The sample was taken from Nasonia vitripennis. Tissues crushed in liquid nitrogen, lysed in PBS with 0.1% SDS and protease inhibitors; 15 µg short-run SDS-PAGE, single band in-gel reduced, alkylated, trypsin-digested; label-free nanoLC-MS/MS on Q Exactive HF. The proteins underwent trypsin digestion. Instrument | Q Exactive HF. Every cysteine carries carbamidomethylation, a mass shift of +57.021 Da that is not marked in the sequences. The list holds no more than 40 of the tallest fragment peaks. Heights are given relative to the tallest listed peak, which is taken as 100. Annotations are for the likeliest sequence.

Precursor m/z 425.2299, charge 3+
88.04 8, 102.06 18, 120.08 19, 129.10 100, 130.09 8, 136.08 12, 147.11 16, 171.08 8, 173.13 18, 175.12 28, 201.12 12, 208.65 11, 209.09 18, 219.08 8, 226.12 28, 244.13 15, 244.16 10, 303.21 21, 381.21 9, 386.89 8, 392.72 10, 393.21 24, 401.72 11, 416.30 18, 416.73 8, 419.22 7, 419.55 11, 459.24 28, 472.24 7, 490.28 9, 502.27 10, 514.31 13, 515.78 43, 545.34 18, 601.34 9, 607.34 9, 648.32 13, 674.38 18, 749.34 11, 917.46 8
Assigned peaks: 175.12 (y1+), 303.21 (y2+), 416.30 (y3+), 208.65 (y3++), 545.34 (y4+), 674.38 (y5+), 401.72 (y6++), 917.46 (y7+), 459.24 (y7++), 515.78 (y8++), 386.89 (y9+++), 244.13 (b2+), 472.24 (b4+), 392.72 (y6-H2O++), 393.21 (y6-NH3++), 226.12 (b2-H2O+), 88.04 (a1+), 419.22 (precursor-H2O+++), 419.55 (precursor-NH3+++), 102.06 (immonium E)
Ranking:
#1 DKLDQEEIKR: 0.99
Error: +0.4 ppm
Share of listed intensity explained: 52%
Bond coverage: 9 of 9
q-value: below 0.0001
Precursor neutral mass: 1272.668 Da